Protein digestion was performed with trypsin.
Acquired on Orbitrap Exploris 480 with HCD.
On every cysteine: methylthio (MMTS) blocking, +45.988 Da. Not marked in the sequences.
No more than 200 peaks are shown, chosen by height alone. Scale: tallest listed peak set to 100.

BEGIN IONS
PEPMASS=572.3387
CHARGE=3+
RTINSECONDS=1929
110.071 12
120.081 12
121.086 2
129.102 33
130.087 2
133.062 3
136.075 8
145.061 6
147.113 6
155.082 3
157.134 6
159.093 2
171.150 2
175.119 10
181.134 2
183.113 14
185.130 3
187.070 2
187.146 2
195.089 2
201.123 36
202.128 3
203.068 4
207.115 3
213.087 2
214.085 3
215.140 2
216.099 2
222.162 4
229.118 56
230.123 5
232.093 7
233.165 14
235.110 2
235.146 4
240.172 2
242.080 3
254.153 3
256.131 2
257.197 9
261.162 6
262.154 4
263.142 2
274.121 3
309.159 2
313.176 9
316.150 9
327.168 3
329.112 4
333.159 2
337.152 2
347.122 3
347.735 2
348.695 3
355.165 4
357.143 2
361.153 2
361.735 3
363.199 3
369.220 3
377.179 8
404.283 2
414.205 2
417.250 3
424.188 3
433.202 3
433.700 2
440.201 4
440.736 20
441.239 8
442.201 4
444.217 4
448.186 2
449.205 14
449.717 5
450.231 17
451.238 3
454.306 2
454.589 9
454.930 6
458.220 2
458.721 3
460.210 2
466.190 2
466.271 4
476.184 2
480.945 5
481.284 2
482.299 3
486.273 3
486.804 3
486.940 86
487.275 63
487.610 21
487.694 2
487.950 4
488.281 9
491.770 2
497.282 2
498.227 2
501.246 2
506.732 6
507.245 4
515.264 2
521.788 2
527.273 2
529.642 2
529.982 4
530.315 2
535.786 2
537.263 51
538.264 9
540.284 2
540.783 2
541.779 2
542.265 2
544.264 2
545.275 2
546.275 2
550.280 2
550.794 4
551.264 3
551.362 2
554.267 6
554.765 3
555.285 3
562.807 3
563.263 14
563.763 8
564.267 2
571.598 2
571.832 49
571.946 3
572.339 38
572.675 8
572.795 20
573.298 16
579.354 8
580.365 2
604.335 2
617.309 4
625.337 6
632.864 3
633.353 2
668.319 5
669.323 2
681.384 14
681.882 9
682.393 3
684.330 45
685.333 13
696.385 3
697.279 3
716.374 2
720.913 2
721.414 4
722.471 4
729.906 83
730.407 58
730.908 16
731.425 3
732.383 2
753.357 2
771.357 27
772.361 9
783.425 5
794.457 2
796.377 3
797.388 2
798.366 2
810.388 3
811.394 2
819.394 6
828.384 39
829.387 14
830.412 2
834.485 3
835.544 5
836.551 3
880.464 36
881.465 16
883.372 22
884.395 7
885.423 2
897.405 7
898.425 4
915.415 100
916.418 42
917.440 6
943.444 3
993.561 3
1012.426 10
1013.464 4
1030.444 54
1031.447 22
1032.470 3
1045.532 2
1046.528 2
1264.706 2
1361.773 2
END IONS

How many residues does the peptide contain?
Its length is 16 residues.

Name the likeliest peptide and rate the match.
KKPPGTLLPSAHAIER, 99%

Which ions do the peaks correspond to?
110.071 is H immonium, 129.102 is b2++, 175.119 is y1, 240.172 is b2-NH3, 256.131 is internal-PGT, 257.197 is b2, 313.176 is y5++, 348.695 is y6++, 361.735 is b7++, 417.250 is y3, 440.736 is y8++, 441.239 is y8++ isotope, 454.589 is y13+++, 466.271 is internal-PPGTL, 482.299 is internal-PGTLL, 486.940 is y14+++, 487.275 is y14+++ isotope, 487.610 is y14+++ 2nd isotope, 497.282 is y9++, 529.642 is y15+++, 529.982 is y15+++ isotope, 530.315 is y15+++ 2nd isotope, 572.339 is precursor+++, 572.675 is precursor+++ isotope, 579.354 is internal-PPGTLL, 604.335 is y11++, 625.337 is y5, 632.864 is y12++, 681.384 is y13++, 681.882 is y13++ isotope, 696.385 is y6, 720.913 is y14-H2O++, 721.414 is y14-H2O++ isotope, 722.471 is b7, 729.906 is y14++, 730.407 is y14++ isotope, 730.908 is y14++ 2nd isotope, 783.425 is y7, 835.544 is b8, 836.551 is b8 isotope, 880.464 is y8, 881.465 is y8 isotope, 993.561 is y9, 1264.706 is y12, 1361.773 is y13
Another precursor seems to contribute: LDSGSFSSTSR/2 at m/z 572.27, with 229.118 is b2, 262.154 is y2, 316.150 is b3, 363.199 is y3, 450.231 is y4, 460.210 is b5, 537.263 is y5, 684.330 is y6, 828.384 is y8, 915.415 is y9, 1030.444 is y10